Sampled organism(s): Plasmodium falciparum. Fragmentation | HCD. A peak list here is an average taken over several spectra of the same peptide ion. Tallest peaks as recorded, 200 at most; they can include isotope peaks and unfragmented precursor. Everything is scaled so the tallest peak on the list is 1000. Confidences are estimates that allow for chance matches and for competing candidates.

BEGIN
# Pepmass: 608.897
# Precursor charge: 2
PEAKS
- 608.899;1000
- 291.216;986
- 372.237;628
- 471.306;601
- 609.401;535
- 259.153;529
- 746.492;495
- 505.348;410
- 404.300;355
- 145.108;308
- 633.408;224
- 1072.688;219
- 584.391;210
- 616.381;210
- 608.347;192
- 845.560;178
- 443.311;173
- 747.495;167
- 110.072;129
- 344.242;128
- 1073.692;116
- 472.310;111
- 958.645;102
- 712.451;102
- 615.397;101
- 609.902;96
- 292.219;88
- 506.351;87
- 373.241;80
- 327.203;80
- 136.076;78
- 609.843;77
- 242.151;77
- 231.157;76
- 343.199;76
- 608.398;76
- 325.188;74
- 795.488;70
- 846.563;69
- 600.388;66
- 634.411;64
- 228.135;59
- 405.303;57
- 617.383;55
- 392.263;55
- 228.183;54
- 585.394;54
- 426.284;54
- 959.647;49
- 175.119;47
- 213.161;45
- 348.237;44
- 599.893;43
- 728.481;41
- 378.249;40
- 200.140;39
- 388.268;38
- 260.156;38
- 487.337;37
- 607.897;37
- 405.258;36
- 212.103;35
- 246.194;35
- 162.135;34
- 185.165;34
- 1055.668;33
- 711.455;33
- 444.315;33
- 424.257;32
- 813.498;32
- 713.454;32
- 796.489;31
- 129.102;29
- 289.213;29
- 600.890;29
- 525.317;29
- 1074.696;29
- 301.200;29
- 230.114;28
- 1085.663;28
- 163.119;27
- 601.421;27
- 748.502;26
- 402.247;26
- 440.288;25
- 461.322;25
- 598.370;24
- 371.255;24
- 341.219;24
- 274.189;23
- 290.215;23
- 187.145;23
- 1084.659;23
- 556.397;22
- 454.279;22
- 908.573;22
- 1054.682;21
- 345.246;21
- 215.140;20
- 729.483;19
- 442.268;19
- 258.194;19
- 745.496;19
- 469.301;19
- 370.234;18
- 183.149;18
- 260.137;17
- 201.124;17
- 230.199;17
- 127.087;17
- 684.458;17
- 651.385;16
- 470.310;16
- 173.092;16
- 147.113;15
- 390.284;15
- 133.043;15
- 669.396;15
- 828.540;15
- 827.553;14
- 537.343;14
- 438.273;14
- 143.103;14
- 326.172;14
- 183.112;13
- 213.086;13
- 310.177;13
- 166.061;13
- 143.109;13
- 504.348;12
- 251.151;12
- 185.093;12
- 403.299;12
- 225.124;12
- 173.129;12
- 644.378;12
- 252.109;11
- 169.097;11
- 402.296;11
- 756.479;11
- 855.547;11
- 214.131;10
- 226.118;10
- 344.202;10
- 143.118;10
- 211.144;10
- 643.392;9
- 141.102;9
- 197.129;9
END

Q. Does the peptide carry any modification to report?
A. Yes, this peptide has an iTRAQ 4-plex tag on the N-terminus and an iTRAQ 4-plex tag on K8.

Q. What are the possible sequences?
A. (itraq4)-NLVLQTIK(itraq4) (near certain)

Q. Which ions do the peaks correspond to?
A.
p^2+: 608.899
y1: 291.216
b2: 372.237
b3: 471.306
p^2+ iso1: 609.401
b1: 259.153
y5: 746.492
y3: 505.348
y2: 404.300
cleaved tag: 145.108
y4: 633.408
b4: 584.391
y4-NH3: 616.381
y6: 845.560
a3: 443.311
y5 iso1: 747.495
a2: 344.242
b3 iso1: 472.310
y7: 958.645
b5: 712.451
y4-H2O: 615.397
p^2+ iso2: 609.902
y1 iso1: 292.219
y3 iso1: 506.351
b2 iso1: 373.241
LQ internal: 242.151
a1: 231.157
LQT internal: 343.199
LQT-H2O internal: 325.188
b6-H2O: 795.488
y6 iso1: 846.563
p-NH3^2+: 600.388
y4 iso1: 634.411
y2 iso1: 405.303
y4-NH3 iso1: 617.383
b4 iso1: 585.394
y7 iso1: 959.647
LV internal: 213.161
p-H2O^2+: 599.893
y5-H2O: 728.481
b1 iso1: 260.156
y3-H2O: 487.337
QT-H2O internal: 212.103
LV-CO internal: 185.165
a3 iso1: 444.315
b6: 813.498
b5 iso1: 713.454
b6-H2O iso1: 796.489
p-NH3^2+ iso1: 600.890
QT internal: 230.114
y5 iso2: 748.502
VLQ internal: 341.219
y1-NH3: 274.189
TI-CO internal: 187.145
a4: 556.397
b3-NH3: 454.279
b7-H2O: 908.573
a2 iso1: 345.246
TI internal: 215.140
y5-H2O iso1: 729.483
VLQT internal: 442.268
a5: 684.458
y6-NH3: 828.540
y6-H2O: 827.553
LQT internal iso1: 344.202
TI-H2O internal: 197.129